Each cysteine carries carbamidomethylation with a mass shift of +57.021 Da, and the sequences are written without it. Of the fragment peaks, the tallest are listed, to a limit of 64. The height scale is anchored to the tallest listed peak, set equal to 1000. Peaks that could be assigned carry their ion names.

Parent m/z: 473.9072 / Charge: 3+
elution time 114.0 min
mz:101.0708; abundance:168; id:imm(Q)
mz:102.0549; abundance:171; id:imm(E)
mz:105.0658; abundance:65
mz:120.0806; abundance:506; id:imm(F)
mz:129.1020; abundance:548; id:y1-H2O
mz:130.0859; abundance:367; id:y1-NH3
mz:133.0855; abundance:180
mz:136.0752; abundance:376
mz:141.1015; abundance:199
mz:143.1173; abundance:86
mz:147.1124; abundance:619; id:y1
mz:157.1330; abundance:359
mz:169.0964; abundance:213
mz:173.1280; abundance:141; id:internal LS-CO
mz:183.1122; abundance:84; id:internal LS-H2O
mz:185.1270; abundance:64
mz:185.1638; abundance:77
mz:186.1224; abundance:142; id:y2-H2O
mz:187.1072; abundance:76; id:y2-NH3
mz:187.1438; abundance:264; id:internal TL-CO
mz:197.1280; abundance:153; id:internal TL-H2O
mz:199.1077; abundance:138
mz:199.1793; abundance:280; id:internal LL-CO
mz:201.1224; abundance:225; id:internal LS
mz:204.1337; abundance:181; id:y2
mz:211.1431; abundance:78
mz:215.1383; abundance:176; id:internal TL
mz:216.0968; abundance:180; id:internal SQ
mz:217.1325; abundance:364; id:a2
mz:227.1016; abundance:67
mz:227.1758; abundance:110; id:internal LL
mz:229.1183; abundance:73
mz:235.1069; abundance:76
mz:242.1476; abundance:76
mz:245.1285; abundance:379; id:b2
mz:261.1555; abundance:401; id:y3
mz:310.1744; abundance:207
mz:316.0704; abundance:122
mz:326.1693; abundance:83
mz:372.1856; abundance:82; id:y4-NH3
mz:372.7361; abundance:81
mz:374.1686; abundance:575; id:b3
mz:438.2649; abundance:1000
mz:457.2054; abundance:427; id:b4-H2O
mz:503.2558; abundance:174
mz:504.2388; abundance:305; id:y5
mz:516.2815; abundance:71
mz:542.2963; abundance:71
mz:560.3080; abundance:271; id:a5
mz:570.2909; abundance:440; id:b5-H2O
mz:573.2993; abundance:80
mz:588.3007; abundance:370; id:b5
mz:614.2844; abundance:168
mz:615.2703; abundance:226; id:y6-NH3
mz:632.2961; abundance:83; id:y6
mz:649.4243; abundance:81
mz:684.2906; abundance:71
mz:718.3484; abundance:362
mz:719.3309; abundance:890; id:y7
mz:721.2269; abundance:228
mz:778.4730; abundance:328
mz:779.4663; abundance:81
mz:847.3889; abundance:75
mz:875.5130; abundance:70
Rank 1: PFETLLSQN[+0.9840]QGGK (60%); or PFETLLSQNQ[+0.9840]GGK (25%); or PFETLLSQ[+0.9840]NQGGK (15%)
Localization is not certain.
Protein: Glutathione S-transferase P (GSTP1, P09211) | Protein positions: 129-141 | Organism: Homo sapiens

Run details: Biological source: Homo sapiens. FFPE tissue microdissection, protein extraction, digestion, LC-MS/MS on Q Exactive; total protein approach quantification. Sample details: material: colorectal tissue, microdissected cells (FFPE); clinical group: normal mucosa. Protein cleavage by trypsin. The spectra were recorded with HCD fragmentation.